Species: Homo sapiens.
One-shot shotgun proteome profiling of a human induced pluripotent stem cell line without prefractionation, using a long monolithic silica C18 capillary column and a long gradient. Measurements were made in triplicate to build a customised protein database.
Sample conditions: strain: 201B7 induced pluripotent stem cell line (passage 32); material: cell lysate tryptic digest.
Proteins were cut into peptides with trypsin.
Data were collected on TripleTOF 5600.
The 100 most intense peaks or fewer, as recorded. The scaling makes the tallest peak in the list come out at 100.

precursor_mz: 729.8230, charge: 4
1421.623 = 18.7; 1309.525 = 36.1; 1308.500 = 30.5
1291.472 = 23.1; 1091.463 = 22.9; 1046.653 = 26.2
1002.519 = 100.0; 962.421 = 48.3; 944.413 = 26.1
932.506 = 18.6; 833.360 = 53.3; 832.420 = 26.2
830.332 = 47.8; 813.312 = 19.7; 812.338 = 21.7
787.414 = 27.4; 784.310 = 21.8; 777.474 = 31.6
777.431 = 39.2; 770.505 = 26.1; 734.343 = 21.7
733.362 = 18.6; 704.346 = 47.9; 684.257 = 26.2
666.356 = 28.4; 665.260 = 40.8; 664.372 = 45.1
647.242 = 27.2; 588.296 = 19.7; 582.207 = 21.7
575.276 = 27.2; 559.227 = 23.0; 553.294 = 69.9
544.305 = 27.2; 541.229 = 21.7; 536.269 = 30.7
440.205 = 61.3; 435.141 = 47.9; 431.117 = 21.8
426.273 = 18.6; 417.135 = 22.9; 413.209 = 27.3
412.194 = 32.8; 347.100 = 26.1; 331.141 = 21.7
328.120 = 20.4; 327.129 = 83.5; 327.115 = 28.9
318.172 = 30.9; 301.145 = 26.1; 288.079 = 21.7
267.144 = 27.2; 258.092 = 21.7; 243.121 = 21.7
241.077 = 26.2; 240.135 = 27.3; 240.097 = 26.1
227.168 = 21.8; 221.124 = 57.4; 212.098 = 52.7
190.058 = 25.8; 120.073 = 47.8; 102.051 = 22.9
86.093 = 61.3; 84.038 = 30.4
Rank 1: TFFGDDFIPNDILIGC[Carbamidomethyl]EEEEQENGK
Reliability: 90%
Elemental formula: C127H186N30O47S | Theoretical neutral mass: 2915.2807 Da | Share of listed intensity explained: 17% | Backbone bonds with an ion: 6 of 24 | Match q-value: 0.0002
Peaks accounted for: a2 = 221.124, y3-NH3 = 301.145, y3 = 318.172, y5 = 575.276, b6-H2O = 665.260, b7 = 830.332, y7 = 833.360, y9 = 1091.463, y11-NH3 = 1291.472, y11 = 1308.500